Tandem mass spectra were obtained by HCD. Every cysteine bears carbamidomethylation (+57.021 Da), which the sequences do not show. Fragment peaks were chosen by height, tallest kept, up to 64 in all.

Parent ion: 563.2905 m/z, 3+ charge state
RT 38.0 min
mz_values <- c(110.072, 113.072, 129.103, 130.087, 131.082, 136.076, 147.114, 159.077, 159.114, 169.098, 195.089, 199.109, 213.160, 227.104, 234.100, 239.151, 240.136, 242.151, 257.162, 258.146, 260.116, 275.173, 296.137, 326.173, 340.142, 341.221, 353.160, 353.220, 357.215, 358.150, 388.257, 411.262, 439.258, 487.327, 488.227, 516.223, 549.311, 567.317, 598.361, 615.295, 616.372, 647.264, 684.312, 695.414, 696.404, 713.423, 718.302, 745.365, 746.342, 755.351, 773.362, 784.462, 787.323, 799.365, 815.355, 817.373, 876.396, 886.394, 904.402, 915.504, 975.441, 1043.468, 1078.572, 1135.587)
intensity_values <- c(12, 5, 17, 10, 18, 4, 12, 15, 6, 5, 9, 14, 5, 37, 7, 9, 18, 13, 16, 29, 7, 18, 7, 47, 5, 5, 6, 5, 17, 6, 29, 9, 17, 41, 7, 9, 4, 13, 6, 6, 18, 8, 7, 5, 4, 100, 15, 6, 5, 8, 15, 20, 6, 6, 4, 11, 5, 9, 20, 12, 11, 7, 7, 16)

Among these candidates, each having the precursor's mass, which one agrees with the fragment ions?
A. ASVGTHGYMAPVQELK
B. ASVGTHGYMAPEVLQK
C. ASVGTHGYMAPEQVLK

Best fit: B
Matches among the b and y ions: 14 for A, 17 for B and 15 for C.

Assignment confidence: 0.99
Peak assignments:
- 110.072: imm. H
- 129.103: y_1-18
- 130.087: y_1-17
- 131.082: a_2
- 136.076: imm. Y
- 147.114: y_1
- 159.077: b_2
- 169.098: internal-AP
- 195.089: internal-HG
- 199.109: internal-PE-28
- 213.160: internal-VL
- 227.104: internal-PE
- 240.136: b_3-18
- 242.151: internal-LQ
- 257.162: y_2-18
- 258.146: b_3
- 275.173: y_2
- 296.137: internal-GTH
- 326.173: internal-PEV
- 341.221: internal-VLQ
- 353.160: internal-GTHG
- 357.215: y_6^2
- 388.257: y_3
- 439.258: internal-PEVL
- 487.327: y_4
- 488.227: b_10^2
- 567.317: internal-PEVLQ
- 598.361: y_5-18
- 616.372: y_5
- 695.414: y_6-18
- 713.423: y_6
- 745.365: a_8
- 755.351: b_8-18
- 773.362: b_8
- 784.462: y_7
- 886.394: b_9-18
- 904.402: b_9
- 915.504: y_8
- 975.441: b_10
- 1078.572: y_9
- 1135.587: y_10